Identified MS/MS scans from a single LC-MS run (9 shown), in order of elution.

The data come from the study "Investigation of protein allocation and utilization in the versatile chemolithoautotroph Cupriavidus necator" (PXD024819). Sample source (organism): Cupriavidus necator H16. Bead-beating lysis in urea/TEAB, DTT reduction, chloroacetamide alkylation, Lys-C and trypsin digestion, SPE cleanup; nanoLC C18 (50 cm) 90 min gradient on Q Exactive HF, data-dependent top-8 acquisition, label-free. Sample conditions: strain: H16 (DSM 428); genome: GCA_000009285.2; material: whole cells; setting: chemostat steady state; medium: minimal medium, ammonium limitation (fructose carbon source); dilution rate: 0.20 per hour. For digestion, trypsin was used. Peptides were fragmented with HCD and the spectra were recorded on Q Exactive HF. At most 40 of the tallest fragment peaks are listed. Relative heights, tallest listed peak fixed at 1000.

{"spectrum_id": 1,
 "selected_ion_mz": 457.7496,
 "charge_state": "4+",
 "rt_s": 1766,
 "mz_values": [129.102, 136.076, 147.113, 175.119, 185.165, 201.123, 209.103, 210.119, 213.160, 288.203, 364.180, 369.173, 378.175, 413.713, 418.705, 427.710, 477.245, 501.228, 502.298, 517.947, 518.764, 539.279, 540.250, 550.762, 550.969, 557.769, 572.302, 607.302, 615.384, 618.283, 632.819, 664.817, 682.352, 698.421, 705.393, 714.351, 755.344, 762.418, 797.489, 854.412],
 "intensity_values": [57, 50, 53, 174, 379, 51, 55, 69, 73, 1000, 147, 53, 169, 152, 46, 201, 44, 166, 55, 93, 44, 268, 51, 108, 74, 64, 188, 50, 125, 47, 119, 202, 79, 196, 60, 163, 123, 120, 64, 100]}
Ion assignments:
m/z 175.119: y1 +R
m/z 288.203: y2 +L
m/z 502.298: y4 +VD
m/z 615.384: y5 +L
m/z 762.418: y6 +M[Oxidation]
m/z 539.279: y14+++
m/z 572.302: y15+++ +V
m/z 213.160: b2 +IV
m/z 607.302: b11++
m/z 698.421: y6-CH4SO
m/z 797.489: y7-CH4SO
m/z 185.165: a2
Plausible peptides:
1. IVSGRTESHVM[Oxidation]LVDLR (0.90)
Formula: C77H134N24O25S | Calculated mass: 1826.9673 Da | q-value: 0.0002

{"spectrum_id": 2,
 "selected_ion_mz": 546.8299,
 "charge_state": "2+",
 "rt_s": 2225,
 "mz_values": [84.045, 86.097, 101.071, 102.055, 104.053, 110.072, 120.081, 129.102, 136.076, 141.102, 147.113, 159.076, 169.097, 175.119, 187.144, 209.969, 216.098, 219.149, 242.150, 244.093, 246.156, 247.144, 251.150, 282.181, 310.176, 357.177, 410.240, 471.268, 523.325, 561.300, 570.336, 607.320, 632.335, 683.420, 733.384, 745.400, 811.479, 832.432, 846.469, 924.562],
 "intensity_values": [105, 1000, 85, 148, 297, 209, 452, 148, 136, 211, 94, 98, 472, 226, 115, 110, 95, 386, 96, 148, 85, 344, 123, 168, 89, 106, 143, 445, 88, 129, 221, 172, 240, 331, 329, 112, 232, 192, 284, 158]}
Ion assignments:
m/z 175.119: y1 +R
m/z 471.268: y4 +PAQ
m/z 570.336: y5 +V
m/z 683.420: y6 +L
m/z 811.479: y7 +Q
m/z 924.562: y8 +L
m/z 169.097: b2 +PA
m/z 282.181: b3 +L
m/z 410.240: b4 +Q
m/z 523.325: b5 +L
m/z 141.102: a2
m/z 242.150: int(LQ)
m/z 84.045: imm(Q-NH3)
m/z 86.097: imm(L/I)
m/z 101.071: imm(Q)
Plausible peptides:
1. PALQLVPAQR (0.99)
Formula: C49H85N15O13 | Calculated mass: 1091.6451 Da | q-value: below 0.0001
Probable co-eluting peptide: VFLTASVEAR (2+, m/z 546.81): y2 246.156, b2 247.144, y5 561.300, y6 632.335, y7 733.384, y8 846.469

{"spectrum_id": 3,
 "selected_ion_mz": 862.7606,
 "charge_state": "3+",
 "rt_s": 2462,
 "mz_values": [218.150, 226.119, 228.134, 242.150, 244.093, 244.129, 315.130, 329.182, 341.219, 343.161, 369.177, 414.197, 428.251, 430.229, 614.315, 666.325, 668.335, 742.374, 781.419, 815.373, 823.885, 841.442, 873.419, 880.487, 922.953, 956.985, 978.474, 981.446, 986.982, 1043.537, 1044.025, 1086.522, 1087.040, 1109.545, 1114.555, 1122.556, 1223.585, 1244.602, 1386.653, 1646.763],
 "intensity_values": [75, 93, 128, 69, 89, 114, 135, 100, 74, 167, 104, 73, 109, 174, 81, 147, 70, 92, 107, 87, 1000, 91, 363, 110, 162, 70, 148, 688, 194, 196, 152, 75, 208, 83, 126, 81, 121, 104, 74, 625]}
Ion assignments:
m/z 981.446: y8
m/z 1109.545: y9 +K
m/z 1223.585: y10 +N
m/z 1386.653: y11 +Y
m/z 1646.763: y13 +PY
m/z 823.885: y13++
m/z 873.419: y14++ +V
m/z 922.953: y15++ +V
m/z 986.982: y16++ +Q
m/z 1087.040: y18++ +SL
m/z 1122.556: y19++ +A
m/z 228.134: b3 +VGA
m/z 343.161: b4 +D
m/z 414.197: b5 +A
m/z 614.315: b7 +SL
m/z 742.374: b8 +Q
m/z 841.442: b9 +V
m/z 815.373: y13-NH3++
m/z 978.474: y16-NH3++
m/z 242.150: int(LQ)
m/z 244.093: int(GAD)
m/z 315.130: int(QEG)
m/z 329.182: int(SLQ)
m/z 341.219: int(LQV)
m/z 428.251: int(SLQV)
m/z 666.325: int(PYYNK)
Plausible peptides:
1. VGADASLQVVPYYNKPTQEGMYR (0.99)
Formula: C115H176N30O36S | Calculated mass: 2585.2584 Da | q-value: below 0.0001

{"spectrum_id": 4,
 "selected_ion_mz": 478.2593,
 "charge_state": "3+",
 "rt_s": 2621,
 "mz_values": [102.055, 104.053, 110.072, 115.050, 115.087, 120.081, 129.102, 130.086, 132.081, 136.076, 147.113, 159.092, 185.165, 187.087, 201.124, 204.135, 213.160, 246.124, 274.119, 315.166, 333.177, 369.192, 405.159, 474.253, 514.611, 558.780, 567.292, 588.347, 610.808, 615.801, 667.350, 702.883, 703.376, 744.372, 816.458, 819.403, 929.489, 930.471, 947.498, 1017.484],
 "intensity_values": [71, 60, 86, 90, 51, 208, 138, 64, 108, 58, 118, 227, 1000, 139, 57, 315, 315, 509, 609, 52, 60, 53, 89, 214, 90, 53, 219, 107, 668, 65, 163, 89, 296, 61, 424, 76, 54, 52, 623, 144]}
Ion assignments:
m/z 147.113: y1 +K
m/z 204.135: y2 +G
m/z 333.177: y3 +E
m/z 588.347: y5 +RV
m/z 703.376: y6 +D
m/z 816.458: y7 +I
m/z 947.498: y8 +M
m/z 474.253: y8++
m/z 567.292: y9++ +W
m/z 610.808: y10++ +S
m/z 667.350: y11++ +L
m/z 213.160: b2 +VL
m/z 129.102: y1-H2O
m/z 130.086: y1-NH3
m/z 315.166: y3-H2O
m/z 929.489: y8-H2O
m/z 930.471: y8-NH3
m/z 558.780: y9-NH3++
m/z 185.165: a2
m/z 201.124: int(LS)
m/z 246.124: int(SW-CO)
m/z 274.119: int(SW)
m/z 405.159: int(SWM)
m/z 102.055: imm(E)
m/z 104.053: imm(M)
m/z 159.092: imm(W)
Plausible peptides:
1. VLSWMIDRVEGK (0.99)
Formula: C64H105N17O18S | Calculated mass: 1431.7544 Da | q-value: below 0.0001

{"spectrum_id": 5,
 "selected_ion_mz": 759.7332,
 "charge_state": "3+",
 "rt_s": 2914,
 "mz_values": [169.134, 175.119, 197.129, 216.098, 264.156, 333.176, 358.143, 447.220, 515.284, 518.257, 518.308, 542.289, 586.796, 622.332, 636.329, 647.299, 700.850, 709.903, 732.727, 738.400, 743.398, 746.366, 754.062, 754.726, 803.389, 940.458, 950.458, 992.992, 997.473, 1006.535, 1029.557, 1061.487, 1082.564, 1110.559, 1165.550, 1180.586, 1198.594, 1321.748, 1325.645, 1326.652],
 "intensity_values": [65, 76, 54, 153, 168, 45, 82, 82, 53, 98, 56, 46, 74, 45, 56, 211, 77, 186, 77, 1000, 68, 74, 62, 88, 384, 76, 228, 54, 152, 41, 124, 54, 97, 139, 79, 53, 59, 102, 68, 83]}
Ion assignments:
m/z 175.119: y1 +R
m/z 518.308: y4 +PFV
m/z 1006.535: y8
m/z 264.156: b4++
m/z 586.796: b10++
m/z 636.329: b11++ +V
m/z 700.850: b12++ +E
m/z 940.458: b8-NH3
m/z 738.400: precursor-CH4SO+++
m/z 754.062: precursor-NH3+++
Plausible peptides:
1. RVRDEMGLTNVEIM[Oxidation]VPFVR (0.90)
Formula: C98H165N29O29S2 | Calculated mass: 2276.1769 Da | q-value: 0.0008
Probable co-eluting peptide: GSFYDRLTGISQFGVEANADK (3+, m/z 759.04): y3 333.176, y4 447.220, y5 518.257, y6 647.299, y7 746.366, y8 803.389, y9 950.458, b9 997.473, b10 1110.559, y11 1165.550, b12 1325.645

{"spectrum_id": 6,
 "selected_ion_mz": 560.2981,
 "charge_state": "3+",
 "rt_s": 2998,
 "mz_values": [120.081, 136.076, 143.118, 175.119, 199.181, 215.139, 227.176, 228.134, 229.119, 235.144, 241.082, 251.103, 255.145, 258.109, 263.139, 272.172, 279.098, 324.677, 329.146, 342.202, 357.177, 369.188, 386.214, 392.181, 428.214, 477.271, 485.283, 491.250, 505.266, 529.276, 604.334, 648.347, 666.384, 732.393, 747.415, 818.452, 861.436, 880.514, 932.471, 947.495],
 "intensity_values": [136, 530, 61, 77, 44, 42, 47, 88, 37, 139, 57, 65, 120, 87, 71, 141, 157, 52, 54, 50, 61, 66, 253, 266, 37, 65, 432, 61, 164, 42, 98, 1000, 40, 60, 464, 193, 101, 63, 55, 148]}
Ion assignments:
m/z 175.119: y1 +R
m/z 272.172: y2 +P
m/z 386.214: y3 +N
m/z 485.283: y4 +V
m/z 648.347: y5 +Y
m/z 324.677: y5++
m/z 747.415: y6 +V
m/z 818.452: y7 +A
m/z 947.495: y8 +E
m/z 279.098: b2 +YD
m/z 392.181: b3 +L
m/z 505.266: b4 +I
m/z 604.334: b5 +V
m/z 732.393: b6 +Q
m/z 861.436: b7 +E
m/z 932.471: b8 +A
m/z 255.145: y2-NH3
m/z 369.188: y3-NH3
m/z 529.276: y9-H2O++
m/z 251.103: a2
m/z 477.271: a4
m/z 199.181: int(LI-CO)
m/z 227.176: int(LI)
m/z 228.134: int(VQ)
m/z 229.119: int(DL)
m/z 235.144: int(VY-CO)
m/z 258.109: int(QE)
m/z 263.139: int(VY)
m/z 329.146: int(QEA)
m/z 342.202: int(DLI)
m/z 357.177: int(VQE)
m/z 428.214: int(VQEA)
m/z 136.076: imm(Y)
Plausible peptides:
1. YDLIVQEAVYVNPR (0.99)
Formula: C77H119N19O23 | Calculated mass: 1677.8726 Da | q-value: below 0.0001

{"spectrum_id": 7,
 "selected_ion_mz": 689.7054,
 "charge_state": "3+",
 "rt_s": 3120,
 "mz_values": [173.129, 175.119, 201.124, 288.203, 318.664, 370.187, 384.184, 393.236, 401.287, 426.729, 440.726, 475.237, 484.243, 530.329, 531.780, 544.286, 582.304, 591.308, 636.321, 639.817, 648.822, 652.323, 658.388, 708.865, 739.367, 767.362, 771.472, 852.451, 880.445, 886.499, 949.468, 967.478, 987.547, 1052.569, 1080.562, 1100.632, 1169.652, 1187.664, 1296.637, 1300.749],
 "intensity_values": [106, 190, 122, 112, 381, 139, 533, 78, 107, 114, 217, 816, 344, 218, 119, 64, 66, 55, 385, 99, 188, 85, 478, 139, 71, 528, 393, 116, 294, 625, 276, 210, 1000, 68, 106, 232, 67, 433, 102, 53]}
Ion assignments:
m/z 175.119: y1 +R
m/z 288.203: y2 +L
m/z 401.287: y3 +I
m/z 530.329: y4 +E
m/z 658.388: y5 +Q
m/z 771.472: y6 +I
m/z 886.499: y7 +D
m/z 987.547: y8 +T
m/z 1100.632: y9 +L
m/z 1187.664: y10 +S
m/z 1300.749: y11 +L
m/z 393.236: b3 +RVH
m/z 636.321: b6 +GGE
m/z 318.664: b6++
m/z 767.362: b7 +M
m/z 384.184: b7++
m/z 880.445: b8 +L
m/z 440.726: b8++
m/z 967.478: b9 +S
m/z 484.243: b9++
m/z 1080.562: b10 +L
m/z 591.308: b11++ +T
m/z 1296.637: b12 +D
m/z 648.822: b12++
m/z 1169.652: y10-H2O
m/z 949.468: b9-H2O
m/z 475.237: b9-H2O++
m/z 531.780: b10-H2O++
m/z 582.304: b11-H2O++
m/z 639.817: b12-H2O++
m/z 739.367: a7
m/z 852.451: a8
m/z 1052.569: a10
m/z 173.129: int(LS-CO)
m/z 201.124: int(LS)
Plausible peptides:
1. RVHGGEMLSLTDIQEILR (0.99)
Formula: C88H151N27O28S | Calculated mass: 2066.0943 Da | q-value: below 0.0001

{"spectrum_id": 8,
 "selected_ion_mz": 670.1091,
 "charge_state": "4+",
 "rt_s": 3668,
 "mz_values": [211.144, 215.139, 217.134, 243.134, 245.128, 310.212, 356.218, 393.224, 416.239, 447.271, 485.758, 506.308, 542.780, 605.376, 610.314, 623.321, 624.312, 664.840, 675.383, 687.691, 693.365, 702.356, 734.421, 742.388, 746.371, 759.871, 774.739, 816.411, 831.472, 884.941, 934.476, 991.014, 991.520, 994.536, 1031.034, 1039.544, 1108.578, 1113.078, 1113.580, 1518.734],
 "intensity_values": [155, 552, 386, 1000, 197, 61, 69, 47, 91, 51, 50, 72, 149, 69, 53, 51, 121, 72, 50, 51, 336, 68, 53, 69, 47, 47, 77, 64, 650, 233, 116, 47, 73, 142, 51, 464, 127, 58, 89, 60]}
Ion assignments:
m/z 393.224: y3 +AFR
m/z 506.308: y4 +I
m/z 605.376: y5 +V
m/z 734.421: y6 +E
m/z 831.472: y7 +P
m/z 416.239: y7++
m/z 994.536: y8 +Y
m/z 1108.578: y9 +N
m/z 623.321: y10++ +H
m/z 702.356: y12++ +TG
m/z 1518.734: y13 +D
m/z 759.871: y13++
m/z 816.411: y14++ +I
m/z 884.941: y15++ +H
m/z 934.476: y16++ +V
m/z 991.014: y17++ +L
m/z 1039.544: y18++ +P
m/z 693.365: y18+++
m/z 1113.078: y19++ +F
m/z 742.388: y19+++
m/z 774.739: y20+++ +P
m/z 243.134: b2 +IE
m/z 356.218: b3 +L
m/z 1031.034: y18-NH3++
m/z 215.139: a2
m/z 211.144: int(LP)
m/z 217.134: int(PF-CO)
m/z 245.128: int(PF)
m/z 310.212: int(PLV)
m/z 447.271: int(PLVH)
m/z 675.383: int(PLVHID)
m/z 991.520: y17++ M+1
m/z 1113.580: y19++ M+1
Plausible peptides:
1. IELPFPLVHIDTGHNYPEVIAFR (0.99)
Formula: C127H189N31O33 | Calculated mass: 2676.4064 Da | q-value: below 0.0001

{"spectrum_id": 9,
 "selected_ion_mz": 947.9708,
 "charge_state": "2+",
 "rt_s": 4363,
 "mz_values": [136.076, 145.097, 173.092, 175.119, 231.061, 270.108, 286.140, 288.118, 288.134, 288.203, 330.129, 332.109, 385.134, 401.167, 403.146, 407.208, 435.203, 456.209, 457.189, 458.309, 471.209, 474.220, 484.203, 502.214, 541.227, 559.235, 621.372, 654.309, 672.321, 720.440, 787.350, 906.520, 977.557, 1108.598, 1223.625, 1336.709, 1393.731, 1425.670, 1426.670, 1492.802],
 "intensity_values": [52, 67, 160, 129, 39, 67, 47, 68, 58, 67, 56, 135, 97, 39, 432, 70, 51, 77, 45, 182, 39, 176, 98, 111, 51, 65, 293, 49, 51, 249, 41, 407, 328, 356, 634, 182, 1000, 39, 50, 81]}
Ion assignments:
m/z 175.119: y1 +R
m/z 288.203: y2 +I
m/z 458.309: y4 +GL
m/z 621.372: y5 +Y
m/z 720.440: y6 +V
m/z 906.520: y7 +W
m/z 977.557: y8 +A
m/z 1108.598: y9 +M
m/z 1223.625: y10 +D
m/z 1336.709: y11 +L
m/z 1393.731: y12 +G
m/z 1492.802: y13 +V
m/z 173.092: b2 +AT
m/z 288.118: b3 +D
m/z 403.146: b4 +D
m/z 502.214: b5 +V
m/z 559.235: b6 +G
m/z 672.321: b7 +L
m/z 787.350: b8 +D
m/z 270.108: b3-H2O
m/z 385.134: b4-H2O
m/z 484.203: b5-H2O
m/z 541.227: b6-H2O
m/z 654.309: b7-H2O
m/z 145.097: a2
m/z 474.220: a5
m/z 231.061: int(DD)
m/z 286.140: int(GLD)
m/z 330.129: int(DDV)
m/z 332.109: int(TDD)
m/z 136.076: imm(Y)
Plausible peptides:
1. ATDDVGLDMAWVYGLIR (0.99)
Formula: C85H131N21O26S | Calculated mass: 1893.9295 Da | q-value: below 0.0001